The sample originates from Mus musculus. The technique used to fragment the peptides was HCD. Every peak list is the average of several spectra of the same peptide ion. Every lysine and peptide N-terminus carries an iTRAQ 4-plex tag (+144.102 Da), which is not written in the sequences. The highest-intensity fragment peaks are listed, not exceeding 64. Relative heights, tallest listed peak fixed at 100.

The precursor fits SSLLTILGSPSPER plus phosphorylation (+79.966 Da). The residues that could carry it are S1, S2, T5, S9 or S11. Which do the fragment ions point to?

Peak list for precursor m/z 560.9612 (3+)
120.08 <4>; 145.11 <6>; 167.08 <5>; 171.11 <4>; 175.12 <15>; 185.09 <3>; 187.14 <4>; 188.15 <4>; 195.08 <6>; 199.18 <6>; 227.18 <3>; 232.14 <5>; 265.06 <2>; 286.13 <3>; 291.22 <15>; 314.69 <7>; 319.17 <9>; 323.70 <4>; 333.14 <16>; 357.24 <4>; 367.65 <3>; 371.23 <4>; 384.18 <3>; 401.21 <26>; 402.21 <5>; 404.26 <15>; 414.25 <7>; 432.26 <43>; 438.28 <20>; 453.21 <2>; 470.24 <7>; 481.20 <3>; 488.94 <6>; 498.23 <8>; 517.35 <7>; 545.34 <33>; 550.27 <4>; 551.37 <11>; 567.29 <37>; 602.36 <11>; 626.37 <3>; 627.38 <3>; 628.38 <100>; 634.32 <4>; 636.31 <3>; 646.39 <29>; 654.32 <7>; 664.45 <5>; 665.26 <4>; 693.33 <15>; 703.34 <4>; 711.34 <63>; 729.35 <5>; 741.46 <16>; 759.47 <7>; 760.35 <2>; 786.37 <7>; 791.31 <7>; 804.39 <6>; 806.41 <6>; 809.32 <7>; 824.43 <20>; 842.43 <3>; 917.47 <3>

Take y5 2+ at 333.14 and y5 at 665.26: this evidence fits S11 and not S9. Checked against y5 2+ at 333.14, b5 at 646.39 and y7 at 809.32: S11 fits, no fit for T5. With the modification on S11 there is a fit to b3 at 432.26, b4 at 545.34 and b5 at 646.39; with it on S2 there is not. Modified at S11: SSLLTILGSPS[+79.9663]PER.

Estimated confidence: 0.99
Peak annotations: 628.38 [b5-H2O], 711.34 [y7-H3PO4], 432.26 [b3], 567.29 [y5-H3PO4], 545.34 [b4], 646.39 [b5], 401.21 [y3], 824.43 [y8-H3PO4], 333.14 [y5 2+], 741.46 [b6-H2O], 175.12 [y1], 404.26 [a3], 319.17 [b2], 654.32 [y6-H3PO4], 470.24 [y4-H3PO4], 809.32 [y7], 759.47 [b6], 517.35 [a4], 414.25 [b3-H2O], 791.31 [y7-H2O], 199.18 [LL-CO internal], 145.11 [tag ion], 167.08 [SP-H2O internal], 232.14 [b1], 665.26 [y5], 371.23 [ILGS internal], 171.11 [LG internal], 384.18 [y3-NH3], 227.18 [LL internal], 185.09 [SP internal], 367.65 [y6-H2O 2+], 265.06 [PS[+79.9663] internal]